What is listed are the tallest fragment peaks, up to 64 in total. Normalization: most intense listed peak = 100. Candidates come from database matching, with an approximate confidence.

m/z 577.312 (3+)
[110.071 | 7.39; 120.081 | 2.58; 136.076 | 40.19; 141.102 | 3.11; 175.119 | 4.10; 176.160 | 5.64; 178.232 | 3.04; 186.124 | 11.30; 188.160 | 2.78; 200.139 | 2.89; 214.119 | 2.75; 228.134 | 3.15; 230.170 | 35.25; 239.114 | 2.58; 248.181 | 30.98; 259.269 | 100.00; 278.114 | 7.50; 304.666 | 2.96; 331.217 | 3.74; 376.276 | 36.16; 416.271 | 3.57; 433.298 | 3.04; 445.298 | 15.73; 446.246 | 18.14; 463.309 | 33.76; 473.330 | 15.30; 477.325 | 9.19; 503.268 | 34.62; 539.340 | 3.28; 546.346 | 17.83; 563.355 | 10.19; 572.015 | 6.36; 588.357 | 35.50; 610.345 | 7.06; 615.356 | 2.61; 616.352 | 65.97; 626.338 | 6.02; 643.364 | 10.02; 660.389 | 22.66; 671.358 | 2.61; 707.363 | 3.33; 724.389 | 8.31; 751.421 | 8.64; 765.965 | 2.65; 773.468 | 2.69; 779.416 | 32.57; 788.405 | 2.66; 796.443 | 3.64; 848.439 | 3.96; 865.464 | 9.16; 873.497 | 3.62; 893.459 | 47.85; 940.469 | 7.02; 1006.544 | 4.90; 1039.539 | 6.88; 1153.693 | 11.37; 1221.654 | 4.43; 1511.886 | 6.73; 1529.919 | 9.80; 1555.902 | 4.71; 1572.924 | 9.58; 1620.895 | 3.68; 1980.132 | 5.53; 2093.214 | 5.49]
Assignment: [+229.1629]-TDGIYNLNM[+15.9949]SK[+229.1629] - confident, 99%
Modified residues: a TMT 6/10/11-plex tag on the N-terminus, oxidation on M9 and a TMT 6/10/11-plex tag on K11; Formula: C69[13C]8H126N16[15N]2O24S; From protein: Putative cytochrome bd menaquinol oxidase subunit II (ythB, O34505); Protein positions: 147-157; Species: Bacillus subtilis; Neutral mass: 1728.914 Da; Residues whose order the peaks leave open: none
Marked peaks:
376.28  y1
463.31  y2
610.35  y3
724.39  y4
331.22  b1
446.25  b2
503.27  b3
616.35  b4
779.42  b5
893.46  b6
1006.54  b7
445.30  y2-H2O
546.35  y3-CH4SO
660.39  y4-CH4SO
707.36  y4-NH3
773.47  y5-CH4SO
588.36  a4
751.42  a5
865.46  prec^2+
200.14  NL-CO internal
228.13  NL internal
278.11  YN internal
136.08  imm. Y
230.17  intact tag

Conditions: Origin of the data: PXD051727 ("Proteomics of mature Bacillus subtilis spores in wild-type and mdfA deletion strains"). Sample from Bacillus subtilis PY79. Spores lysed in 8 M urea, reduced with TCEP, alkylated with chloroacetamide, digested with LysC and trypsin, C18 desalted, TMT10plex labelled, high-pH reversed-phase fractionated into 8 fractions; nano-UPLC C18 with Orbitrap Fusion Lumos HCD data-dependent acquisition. The digesting enzyme was trypsin.